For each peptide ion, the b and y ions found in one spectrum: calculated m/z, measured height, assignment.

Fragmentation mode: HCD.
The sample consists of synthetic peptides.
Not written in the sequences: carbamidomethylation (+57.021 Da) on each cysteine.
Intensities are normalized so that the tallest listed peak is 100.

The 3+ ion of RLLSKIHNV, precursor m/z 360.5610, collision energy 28
(118.086,9) y1
(232.129,9) y2
(270.192,38) b2
(349.203,3) y6++
(356.247,2) b6++
(369.188,14) y3
(383.277,24) b3
(424.777,100) b7++
(470.309,16) b4
(481.798,10) b8++
(598.404,13) b5
(610.367,5) y5
(697.399,6) y6
(711.488,11) b6

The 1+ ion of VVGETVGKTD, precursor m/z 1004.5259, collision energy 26
(363.187,26) y3
(385.208,10) b4
(420.209,69) y4
(486.256,41) b5
(519.277,33) y5
(585.324,43) b6
(620.325,39) y6
(642.346,21) b7
(770.441,54) b8
(806.389,55) y8
(871.488,100) b9

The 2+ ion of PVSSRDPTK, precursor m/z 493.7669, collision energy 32
(147.113,41) y1
(197.128,17) b2
(248.160,10) y2
(284.160,3) b3
(321.664,4) b6++
(345.213,42) y3
(395.706,3) y7++
(420.714,2) b8++
(445.241,4) y8++
(460.240,2) y4
(642.321,62) b6
(703.373,9) y6
(790.405,100) y7
(840.421,8) b8
(889.474,40) y8

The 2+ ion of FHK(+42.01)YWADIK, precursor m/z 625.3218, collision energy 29
(147.113,37) y1
(260.197,81) y2
(285.135,100) b2
(375.224,11) y3
(402.695,2) b5++
(438.214,2) b6++
(446.261,11) y4
(455.240,59) b3
(495.727,6) b7++
(551.788,72) y8++
(618.303,17) b4
(632.340,17) y5
(795.404,39) y6
(804.383,9) b5
(875.420,9) b6
(965.509,85) y7
(990.447,53) b7
(1102.568,2) y8
(1103.531,8) b8

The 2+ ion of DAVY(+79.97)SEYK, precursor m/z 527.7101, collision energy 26
(147.113,5) y1
(187.071,41) b2
(286.140,9) b3
(310.176,14) y2
(434.678,62) y6++
(439.219,2) y3
(470.197,10) y7++
(526.251,16) y4
(529.169,3) b4
(769.280,100) y5
(868.349,59) y6

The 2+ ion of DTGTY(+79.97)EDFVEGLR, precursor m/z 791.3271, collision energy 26
(175.119,23) y1
(217.082,10) b2
(288.203,3) y2
(345.224,43) y3
(375.151,13) b4
(474.267,65) y4
(573.336,36) y5
(618.181,5) b5
(654.779,32) y10++
(683.290,100) y11++
(720.404,33) y6
(733.814,18) y12++
(747.223,11) b6
(835.431,53) y7
(862.250,5) b7
(964.473,53) y8
(1009.319,11) b8
(1108.387,3) b9
(1207.503,52) y9
(1308.551,10) y10
(1365.572,20) y11

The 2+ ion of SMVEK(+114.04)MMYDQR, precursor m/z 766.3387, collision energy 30
(175.119,9) y1
(219.080,58) b2
(303.178,82) y2
(318.148,26) b3
(418.204,22) y3
(447.191,11) b4
(543.247,15) y7++
(581.268,38) y4
(607.768,10) y8++
(657.302,24) y9++
(689.329,12) b5
(712.308,54) y5
(722.823,5) y10++
(820.369,6) b6
(843.349,100) y6
(951.410,7) b7
(1085.487,57) y7
(1114.473,3) b8
(1214.529,58) y8
(1313.598,20) y9

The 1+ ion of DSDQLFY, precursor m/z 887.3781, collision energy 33
(182.081,8) y1
(203.066,48) b2
(318.093,44) b3
(329.150,12) y2
(446.152,100) b4
(559.236,59) b5